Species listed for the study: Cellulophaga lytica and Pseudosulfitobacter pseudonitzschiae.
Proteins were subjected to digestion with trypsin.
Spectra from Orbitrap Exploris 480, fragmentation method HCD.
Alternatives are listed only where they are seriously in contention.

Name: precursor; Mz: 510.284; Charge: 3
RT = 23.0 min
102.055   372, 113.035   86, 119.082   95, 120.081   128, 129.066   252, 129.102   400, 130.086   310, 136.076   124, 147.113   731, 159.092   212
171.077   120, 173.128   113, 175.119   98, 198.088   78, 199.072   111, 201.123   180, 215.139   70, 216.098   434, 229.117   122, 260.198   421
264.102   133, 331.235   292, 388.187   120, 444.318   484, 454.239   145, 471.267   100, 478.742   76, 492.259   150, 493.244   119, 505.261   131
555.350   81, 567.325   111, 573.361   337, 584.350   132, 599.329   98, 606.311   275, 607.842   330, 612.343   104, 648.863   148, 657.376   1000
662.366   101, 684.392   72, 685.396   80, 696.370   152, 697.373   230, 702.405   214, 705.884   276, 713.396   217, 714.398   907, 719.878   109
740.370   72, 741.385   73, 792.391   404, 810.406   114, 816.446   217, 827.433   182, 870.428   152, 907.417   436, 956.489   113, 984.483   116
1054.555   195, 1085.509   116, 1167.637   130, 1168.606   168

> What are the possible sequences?
TNVRLENEELAIK (secure, 99%)

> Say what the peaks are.
immonium E: 102.055
y1-H2O: 129.102
y1-NH3: 130.086
y1: 147.113
b2-H2O: 198.088
b2-NH3: 199.072
b2: 216.098
y2: 260.198
y3: 331.235
y4: 444.318
b4-NH3: 454.239
b4: 471.267
b8²⁺: 478.742
y5-H2O: 555.350
b5-NH3: 567.325
y5: 573.361
b5: 584.350
y10-NH3²⁺: 599.329
y10²⁺: 607.842
y11-NH3²⁺: 648.863
y11²⁺: 657.376
y6-H2O: 684.392
a6: 685.396
b6-NH3: 696.370
y6: 702.405
y12-NH3²⁺: 705.884
b6: 713.396
y12²⁺: 714.398
b7-NH3: 810.406
y7: 816.446
b7: 827.433
b8: 956.489
Looks chimeric with: IDWTADATK (2+), giving b2 229.117, y5 505.261, y6 606.311, y7 792.391, y8 907.417